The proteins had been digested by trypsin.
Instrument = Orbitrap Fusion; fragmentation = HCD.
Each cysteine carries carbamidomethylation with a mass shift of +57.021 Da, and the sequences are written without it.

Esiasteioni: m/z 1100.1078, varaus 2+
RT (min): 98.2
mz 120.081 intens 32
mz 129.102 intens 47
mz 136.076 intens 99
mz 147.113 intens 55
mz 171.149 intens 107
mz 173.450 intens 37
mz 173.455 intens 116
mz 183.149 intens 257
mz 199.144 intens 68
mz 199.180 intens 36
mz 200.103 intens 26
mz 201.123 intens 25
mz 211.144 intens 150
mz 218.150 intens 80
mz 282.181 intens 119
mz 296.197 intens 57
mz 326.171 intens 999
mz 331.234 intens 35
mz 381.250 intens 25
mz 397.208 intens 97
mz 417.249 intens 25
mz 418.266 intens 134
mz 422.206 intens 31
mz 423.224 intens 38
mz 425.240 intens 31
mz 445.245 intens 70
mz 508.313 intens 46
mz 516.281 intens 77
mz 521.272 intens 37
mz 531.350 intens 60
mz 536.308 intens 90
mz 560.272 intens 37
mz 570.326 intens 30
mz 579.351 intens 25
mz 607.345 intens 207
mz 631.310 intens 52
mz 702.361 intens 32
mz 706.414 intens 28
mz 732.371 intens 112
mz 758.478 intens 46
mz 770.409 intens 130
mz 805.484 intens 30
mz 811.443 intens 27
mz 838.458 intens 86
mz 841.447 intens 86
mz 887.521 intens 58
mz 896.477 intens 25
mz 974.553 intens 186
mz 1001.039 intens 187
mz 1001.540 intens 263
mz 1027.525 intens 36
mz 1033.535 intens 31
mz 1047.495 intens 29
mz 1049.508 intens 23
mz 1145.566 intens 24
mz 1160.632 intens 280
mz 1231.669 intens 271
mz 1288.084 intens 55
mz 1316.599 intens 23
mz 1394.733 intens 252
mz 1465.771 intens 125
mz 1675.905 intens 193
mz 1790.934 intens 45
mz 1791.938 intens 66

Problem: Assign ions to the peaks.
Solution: 147.11 y_1, 218.15 y_2, 331.23 y_3, 418.27 y_4, 531.35 y_5, 758.48 y_7, 887.52 y_8, 974.55 y_9, 1160.63 y_10, 1231.67 y_11, 1394.73 y_12, 1465.77 y_13, 1675.91 y_15, 838.46 y_15 2+, 1790.93 y_16, 1001.04 y_18 2+, 199.14 b_2, 296.20 b_3, 805.48 b_8, 129.10 y_1-H2O, 201.12 y_2-NH3, 171.15 a_2, 282.18 int PLA, 326.17 int PID, 397.21 int DPLA, 423.22 int PIDP, 425.24 int VPID, 445.25 int PLAY, 516.28 int PLAYA, 536.31 int PIDPL, 607.35 int PIDPLA, 702.36 int PLAYAW, 136.08 immonium Y, 1001.54 y_18 2+ iso1, 1791.94 y_16 iso1

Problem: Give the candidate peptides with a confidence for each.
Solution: VVPIDPLAYAWSENLLSIAK, near certain, 99%

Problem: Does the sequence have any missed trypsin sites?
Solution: Count: 0.

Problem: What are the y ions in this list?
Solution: y1, y2, y3, y4, y5, y7, y8, y9, y10, y11, y12, y13, y15, y16 and y18.

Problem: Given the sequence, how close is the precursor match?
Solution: m/z calculated: 1100.1066. Resulting error: +1.1 ppm.